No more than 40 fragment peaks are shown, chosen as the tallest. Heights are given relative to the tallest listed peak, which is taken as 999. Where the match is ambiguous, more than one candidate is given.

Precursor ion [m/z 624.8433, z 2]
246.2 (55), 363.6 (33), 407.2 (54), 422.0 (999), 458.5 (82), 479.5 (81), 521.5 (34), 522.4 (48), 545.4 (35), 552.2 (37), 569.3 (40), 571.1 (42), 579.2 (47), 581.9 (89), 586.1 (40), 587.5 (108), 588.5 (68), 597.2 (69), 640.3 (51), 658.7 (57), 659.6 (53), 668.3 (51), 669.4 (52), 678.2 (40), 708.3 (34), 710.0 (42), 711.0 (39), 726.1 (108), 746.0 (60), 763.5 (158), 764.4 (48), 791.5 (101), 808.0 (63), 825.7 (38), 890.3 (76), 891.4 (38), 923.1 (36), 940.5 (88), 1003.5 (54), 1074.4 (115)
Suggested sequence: [+57.0215]-SFDVREVIAR
Conf.: more likely than not, 70%
Could also be: none close
Observed mass: 1247.672 Da
Fragment annotation:
  246.2 y(2)
  458.5 y(4)
  587.5 y(5)
  422.0 y(7) 2+
  479.5 y(8) 2+
  407.2 b(3)
  791.5 b(6)
  890.3 b(7)
  1003.5 b(8)
  1074.4 b(9)
  569.3 y(5)-H2O
  940.5 y(8)-NH3
  763.5 a(6)
  891.4 b(7) M+1

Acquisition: Derived from Mus musculus. Sample conditions: material: heart ventricle lysate. Peptides were produced with trypsin as the protease. MS/MS on LTQ Orbitrap Discovery, fragmentation by CID. Fragment tolerance: 0.5 m/z.